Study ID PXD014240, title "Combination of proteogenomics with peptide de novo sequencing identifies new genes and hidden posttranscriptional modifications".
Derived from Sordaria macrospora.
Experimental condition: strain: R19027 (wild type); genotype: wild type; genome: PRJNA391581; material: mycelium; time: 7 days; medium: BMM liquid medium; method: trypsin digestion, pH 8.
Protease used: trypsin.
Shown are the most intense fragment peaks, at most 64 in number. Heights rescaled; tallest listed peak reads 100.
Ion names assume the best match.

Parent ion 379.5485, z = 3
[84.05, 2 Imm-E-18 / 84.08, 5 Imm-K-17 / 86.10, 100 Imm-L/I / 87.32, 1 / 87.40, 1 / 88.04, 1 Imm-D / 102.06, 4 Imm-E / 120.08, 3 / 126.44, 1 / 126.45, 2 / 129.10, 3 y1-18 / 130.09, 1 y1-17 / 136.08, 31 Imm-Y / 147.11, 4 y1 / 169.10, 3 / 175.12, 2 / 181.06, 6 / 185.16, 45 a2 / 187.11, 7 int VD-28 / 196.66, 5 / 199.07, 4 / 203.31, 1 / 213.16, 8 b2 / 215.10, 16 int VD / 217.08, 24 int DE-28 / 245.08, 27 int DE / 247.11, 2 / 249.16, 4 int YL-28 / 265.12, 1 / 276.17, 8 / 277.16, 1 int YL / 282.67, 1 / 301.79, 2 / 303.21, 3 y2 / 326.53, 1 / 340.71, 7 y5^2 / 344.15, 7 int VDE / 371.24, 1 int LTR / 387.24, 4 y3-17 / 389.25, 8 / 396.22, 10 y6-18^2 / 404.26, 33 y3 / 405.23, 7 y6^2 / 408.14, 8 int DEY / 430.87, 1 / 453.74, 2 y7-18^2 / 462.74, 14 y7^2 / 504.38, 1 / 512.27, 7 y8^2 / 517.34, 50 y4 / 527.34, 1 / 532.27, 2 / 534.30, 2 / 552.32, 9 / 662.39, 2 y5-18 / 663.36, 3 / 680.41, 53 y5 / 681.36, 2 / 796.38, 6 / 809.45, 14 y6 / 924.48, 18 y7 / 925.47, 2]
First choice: LVDEYLTRK - very high
PTMs: none; Formula: C51H85N13O16; Monoisotopic mass: 1135.6237 Da; Mass error: -0.0 ppm; Species: Sordaria macrospora